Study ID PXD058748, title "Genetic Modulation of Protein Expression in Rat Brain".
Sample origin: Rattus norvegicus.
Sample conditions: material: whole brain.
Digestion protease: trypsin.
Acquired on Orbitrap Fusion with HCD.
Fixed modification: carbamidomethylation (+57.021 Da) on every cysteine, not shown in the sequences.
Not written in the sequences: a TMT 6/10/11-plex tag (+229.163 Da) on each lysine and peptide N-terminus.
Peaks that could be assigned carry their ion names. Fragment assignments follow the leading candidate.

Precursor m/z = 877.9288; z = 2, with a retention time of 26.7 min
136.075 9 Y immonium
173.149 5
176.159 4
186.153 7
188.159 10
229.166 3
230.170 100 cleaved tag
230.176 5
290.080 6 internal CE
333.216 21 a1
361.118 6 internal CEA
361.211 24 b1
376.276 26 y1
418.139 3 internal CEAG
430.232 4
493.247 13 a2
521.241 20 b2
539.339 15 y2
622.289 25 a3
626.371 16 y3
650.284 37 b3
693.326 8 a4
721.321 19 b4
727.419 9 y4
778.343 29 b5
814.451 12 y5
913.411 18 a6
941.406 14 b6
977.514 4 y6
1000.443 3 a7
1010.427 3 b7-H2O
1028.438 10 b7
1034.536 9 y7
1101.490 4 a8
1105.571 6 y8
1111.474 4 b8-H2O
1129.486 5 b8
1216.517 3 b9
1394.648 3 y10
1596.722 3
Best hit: MCEAGYSTSYK
Match confidence: 0.99
Intensity explained: 92%
Bond coverage: 10 of 10
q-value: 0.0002
Protein match: Cathepsin B (Ctsb, P00787)
Species: Rattus norvegicus